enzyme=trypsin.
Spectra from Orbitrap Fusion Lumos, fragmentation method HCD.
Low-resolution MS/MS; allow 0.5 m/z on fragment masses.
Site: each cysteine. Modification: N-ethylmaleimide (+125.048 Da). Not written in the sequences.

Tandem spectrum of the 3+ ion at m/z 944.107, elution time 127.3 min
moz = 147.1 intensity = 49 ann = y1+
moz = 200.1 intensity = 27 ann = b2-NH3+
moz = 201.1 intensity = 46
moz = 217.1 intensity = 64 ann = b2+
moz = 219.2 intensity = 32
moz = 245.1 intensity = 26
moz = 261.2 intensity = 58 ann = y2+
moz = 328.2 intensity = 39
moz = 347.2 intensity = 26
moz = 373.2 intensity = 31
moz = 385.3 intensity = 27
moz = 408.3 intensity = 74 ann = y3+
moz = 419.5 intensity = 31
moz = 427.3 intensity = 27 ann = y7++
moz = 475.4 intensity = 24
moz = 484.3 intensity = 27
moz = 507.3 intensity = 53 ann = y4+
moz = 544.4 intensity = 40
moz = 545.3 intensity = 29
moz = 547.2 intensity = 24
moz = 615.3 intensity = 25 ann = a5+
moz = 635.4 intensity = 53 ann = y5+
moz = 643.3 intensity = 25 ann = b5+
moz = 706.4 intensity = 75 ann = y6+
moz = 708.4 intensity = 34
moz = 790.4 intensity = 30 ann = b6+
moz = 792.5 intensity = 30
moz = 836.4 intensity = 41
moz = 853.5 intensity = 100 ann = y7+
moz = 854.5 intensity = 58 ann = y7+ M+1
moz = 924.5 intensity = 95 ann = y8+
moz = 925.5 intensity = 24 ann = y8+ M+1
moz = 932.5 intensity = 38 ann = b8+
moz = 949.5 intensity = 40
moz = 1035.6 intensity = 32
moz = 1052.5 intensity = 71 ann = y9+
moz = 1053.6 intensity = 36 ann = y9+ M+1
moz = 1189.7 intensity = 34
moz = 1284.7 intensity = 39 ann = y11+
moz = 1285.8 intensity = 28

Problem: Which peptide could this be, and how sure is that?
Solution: TDVCVFAAQEDLETMQAFAQVFNK - 99%

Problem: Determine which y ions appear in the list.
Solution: y1, y2, y3, y4, y5, y6, y7, y8, y9 and y11.

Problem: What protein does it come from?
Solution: eIF5-mimic protein 2 (BZW1, Q7L1Q6, Homo sapiens), residues 93 to 116 (not unique: other genes encoding it, 1).

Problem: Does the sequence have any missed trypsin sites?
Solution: None present.